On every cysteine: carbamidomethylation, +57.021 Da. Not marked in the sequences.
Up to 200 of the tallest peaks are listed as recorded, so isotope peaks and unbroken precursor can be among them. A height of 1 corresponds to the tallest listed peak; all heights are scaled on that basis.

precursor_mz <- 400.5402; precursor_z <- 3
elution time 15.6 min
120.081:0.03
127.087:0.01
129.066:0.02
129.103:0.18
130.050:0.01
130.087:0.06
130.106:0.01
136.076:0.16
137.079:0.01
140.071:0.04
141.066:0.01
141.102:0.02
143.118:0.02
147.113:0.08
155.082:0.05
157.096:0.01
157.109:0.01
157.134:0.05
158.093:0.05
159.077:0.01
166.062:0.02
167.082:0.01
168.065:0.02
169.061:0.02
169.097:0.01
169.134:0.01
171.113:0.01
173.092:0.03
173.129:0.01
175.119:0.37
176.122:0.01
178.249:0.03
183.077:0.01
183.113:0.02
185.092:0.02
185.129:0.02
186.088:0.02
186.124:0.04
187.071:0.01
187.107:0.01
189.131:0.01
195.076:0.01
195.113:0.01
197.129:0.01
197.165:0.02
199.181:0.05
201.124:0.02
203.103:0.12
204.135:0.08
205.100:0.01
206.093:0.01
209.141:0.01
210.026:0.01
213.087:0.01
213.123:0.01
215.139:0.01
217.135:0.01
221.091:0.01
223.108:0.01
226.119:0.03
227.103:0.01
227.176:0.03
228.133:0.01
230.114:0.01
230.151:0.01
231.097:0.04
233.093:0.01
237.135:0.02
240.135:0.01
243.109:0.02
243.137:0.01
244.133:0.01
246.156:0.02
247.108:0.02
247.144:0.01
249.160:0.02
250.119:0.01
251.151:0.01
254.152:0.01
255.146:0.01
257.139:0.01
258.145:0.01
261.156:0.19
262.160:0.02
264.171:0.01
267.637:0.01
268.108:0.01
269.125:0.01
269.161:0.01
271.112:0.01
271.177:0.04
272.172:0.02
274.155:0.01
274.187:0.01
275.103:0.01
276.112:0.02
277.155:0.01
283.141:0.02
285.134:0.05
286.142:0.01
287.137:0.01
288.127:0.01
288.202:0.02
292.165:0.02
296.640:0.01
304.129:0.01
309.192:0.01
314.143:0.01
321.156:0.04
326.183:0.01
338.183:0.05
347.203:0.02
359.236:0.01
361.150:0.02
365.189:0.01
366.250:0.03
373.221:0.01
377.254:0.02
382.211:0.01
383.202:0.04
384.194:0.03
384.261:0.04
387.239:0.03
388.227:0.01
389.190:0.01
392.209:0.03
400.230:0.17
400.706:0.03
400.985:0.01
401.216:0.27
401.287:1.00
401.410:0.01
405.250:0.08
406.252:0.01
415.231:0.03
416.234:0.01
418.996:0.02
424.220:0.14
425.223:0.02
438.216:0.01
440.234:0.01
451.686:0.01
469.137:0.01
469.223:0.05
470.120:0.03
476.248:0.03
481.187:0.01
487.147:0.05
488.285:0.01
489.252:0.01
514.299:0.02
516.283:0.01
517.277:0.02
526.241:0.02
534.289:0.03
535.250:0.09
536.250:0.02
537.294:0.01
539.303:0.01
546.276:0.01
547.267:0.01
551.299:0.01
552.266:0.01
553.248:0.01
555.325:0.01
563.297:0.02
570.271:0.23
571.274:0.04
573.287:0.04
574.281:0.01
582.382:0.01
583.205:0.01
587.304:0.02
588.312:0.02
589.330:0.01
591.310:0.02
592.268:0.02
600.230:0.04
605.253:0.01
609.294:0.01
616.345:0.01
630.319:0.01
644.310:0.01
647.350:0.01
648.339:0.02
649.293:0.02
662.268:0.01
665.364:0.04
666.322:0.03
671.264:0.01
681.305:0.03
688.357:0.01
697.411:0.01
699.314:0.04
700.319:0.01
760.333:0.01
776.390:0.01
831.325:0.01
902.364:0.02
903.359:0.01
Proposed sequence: KYIEGGQYGGK (confidence 99%)
Mods: none
Molecular formula: C54H82N14O17
Calculated monoisotopic mass: 1198.5982 Da
Intensity explained: 24%
Bond coverage: 9 of 10
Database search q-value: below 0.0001
Source protein: Putative K(+)-stimulated pyrophosphate-energized sodium pump 1 (hppA1, Q2RIS7)
Position in protein: 615-625
Protein's organism: Moorella thermoacetica
Explained peaks: y1-H2O at 129.103, y1-NH3 at 130.087, y1-H2O isotope at 130.106, imm Y at 136.076, imm Y isotope at 137.079, y1 at 147.113, y2-H2O at 186.124, y2-NH3 at 187.107, y2 at 204.135, internal GGQ at 243.109, y3-NH3 at 244.133, y3 at 261.156, y3 isotope at 262.160, a2 at 264.171, b2-H2O at 274.155, b2 at 292.165, y6-NH3 2+ at 296.640, a3 at 377.254, b3-H2O at 387.239, b3-NH3 at 388.227, b3 at 405.250, b3 isotope at 406.252, y4 at 424.220, y4 isotope at 425.223, b4-H2O at 516.283, b4 at 534.289, y5-NH3 at 535.250, y5-NH3 isotope at 536.250, b5 at 591.310, y6-NH3 at 592.268, y6 at 609.294, b6-H2O at 630.319, b6 at 648.339, y7-NH3 at 649.293, y7 at 666.322, b7 at 776.390

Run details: Derived from Moorella thermoacetica ATCC 39073. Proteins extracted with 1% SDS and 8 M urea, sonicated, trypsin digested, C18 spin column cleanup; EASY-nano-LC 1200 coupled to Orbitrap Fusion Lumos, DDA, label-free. Experimental condition: strain: ATCC 39073. Enzymatic digestion was performed using trypsin. Spectra from Orbitrap Fusion Lumos, fragmentation method HCD.